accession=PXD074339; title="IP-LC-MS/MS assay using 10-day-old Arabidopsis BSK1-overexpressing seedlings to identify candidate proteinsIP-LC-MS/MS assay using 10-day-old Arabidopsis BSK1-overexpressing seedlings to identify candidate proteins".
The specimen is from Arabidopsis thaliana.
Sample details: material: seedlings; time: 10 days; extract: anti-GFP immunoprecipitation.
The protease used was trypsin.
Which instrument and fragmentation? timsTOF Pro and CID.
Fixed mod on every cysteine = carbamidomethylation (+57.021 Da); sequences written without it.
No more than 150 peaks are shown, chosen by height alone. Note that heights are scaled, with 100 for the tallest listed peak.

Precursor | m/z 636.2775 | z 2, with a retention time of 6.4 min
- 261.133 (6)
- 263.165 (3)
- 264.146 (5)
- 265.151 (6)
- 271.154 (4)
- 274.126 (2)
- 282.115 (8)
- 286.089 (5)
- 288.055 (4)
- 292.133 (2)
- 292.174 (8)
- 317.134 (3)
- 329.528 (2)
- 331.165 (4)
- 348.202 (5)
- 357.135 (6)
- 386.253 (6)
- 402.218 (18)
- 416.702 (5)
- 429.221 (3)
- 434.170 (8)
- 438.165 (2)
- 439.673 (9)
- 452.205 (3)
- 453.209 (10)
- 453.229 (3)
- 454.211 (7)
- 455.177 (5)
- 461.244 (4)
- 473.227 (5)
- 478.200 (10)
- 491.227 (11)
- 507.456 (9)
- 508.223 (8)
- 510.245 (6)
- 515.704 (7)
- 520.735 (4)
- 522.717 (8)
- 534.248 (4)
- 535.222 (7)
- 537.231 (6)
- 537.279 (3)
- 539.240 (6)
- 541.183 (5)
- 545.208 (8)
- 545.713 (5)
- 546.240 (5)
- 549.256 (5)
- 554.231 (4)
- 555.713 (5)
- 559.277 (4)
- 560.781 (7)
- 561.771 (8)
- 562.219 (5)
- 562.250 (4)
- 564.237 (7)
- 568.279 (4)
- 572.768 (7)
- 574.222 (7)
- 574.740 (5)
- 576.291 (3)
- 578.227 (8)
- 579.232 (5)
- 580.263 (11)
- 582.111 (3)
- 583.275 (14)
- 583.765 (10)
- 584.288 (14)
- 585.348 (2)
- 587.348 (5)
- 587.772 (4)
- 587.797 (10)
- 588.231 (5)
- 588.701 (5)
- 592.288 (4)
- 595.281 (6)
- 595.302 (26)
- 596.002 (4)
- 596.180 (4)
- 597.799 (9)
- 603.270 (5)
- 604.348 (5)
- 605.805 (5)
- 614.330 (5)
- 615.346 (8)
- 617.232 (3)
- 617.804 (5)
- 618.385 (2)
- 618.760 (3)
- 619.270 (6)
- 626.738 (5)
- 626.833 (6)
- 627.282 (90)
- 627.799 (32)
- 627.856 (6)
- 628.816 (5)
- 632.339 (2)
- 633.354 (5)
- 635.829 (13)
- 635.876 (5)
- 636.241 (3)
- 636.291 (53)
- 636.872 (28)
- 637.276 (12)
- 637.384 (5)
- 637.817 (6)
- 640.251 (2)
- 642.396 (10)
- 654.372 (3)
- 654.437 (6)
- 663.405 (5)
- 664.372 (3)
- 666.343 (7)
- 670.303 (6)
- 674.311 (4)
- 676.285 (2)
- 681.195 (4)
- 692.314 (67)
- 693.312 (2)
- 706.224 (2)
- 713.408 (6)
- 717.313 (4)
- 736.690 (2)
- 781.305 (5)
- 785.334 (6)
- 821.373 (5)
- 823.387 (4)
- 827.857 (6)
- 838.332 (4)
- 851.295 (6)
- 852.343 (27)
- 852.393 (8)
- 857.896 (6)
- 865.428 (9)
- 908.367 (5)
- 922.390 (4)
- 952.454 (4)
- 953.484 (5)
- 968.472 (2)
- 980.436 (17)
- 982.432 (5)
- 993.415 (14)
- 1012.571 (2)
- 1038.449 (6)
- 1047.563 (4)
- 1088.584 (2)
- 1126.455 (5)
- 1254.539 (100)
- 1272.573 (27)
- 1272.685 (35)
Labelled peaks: 508.223 y4, 692.314 y6, 852.343 y7, 980.436 y8, 292.133 b2, 580.263 b4, 331.165 y3-17, 578.227 y5-17, 674.311 y6-18, 274.126 b2-18, 402.218 b3-18, 562.250 b4-18, 993.415 b8-18, 554.231 b9-18(2+), 627.282 prec-18(2+), 636.291 prec(2+), 549.256 int. YKCP, 579.232 y5-17 M+1, 693.312 y6 M+1
Call: QYKCPSCSNK
Confidence: 90%
Close rivals: none
PTMs: only the fixed ones
Monoisotopic mass: 1270.5434 Da
Error: -2.4 ppm
Matched intensity: 27%
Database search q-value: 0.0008
Neutral mass: 1270.540 Da
Order taken from the database: Q1-Y2, P5-S6, C7-K10